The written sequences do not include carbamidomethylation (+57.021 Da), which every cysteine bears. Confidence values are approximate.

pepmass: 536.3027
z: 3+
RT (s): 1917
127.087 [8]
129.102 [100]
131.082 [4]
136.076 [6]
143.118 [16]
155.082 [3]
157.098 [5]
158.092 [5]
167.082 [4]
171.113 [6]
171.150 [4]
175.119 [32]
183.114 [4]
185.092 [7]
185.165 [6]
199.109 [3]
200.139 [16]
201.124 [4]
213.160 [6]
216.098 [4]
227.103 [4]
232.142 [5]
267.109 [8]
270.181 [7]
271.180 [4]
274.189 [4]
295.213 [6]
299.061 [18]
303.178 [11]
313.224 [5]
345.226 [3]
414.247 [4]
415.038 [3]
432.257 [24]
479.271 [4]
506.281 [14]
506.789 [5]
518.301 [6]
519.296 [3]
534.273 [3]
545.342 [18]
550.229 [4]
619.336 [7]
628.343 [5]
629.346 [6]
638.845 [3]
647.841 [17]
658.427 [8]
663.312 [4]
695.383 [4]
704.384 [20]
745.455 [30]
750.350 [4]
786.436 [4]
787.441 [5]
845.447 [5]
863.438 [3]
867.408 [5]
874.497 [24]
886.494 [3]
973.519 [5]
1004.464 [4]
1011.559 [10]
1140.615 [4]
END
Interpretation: AKLGPEHESLIGTVR
Confidence: 99%
Formula: C70H119N21O22
Theoretical neutral mass: 1605.8839 Da
Mass error: +1.5 ppm
Explained intensity: 53%
Cleavages seen: 12 of 14
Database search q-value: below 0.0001
Species: Streptomyces peucetius
What each peak is: 175.119 y1, 745.455 y7, 432.257 y4, 874.497 y8, 704.384 y13²⁺, 545.342 y5, 647.841 y12²⁺, 200.139 b2, 143.118 int LG-CO, 506.281 y9²⁺, 1011.559 y9, 127.087 int GP-CO, 658.427 y6, 267.109 int EH, 619.336 y11²⁺, 295.213 b3-H2O, 171.113 int LG, 158.092 y1-NH3, 313.224 b3, 227.103 int PE, 201.124 int SL, 414.247 y4-H2O, 695.383 y13-H2O²⁺, 183.114 b2-NH3, 274.189 y2, 1140.615 y10, 199.109 int PE-CO, 638.845 y12-H2O²⁺, 155.082 int GP

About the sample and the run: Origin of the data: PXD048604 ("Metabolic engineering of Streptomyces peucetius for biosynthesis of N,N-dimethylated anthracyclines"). Sample from Streptomyces peucetius subsp. caesius. Digest: trypsin. For these measurements the instrument was Q Exactive HF and fragmentation was done by HCD.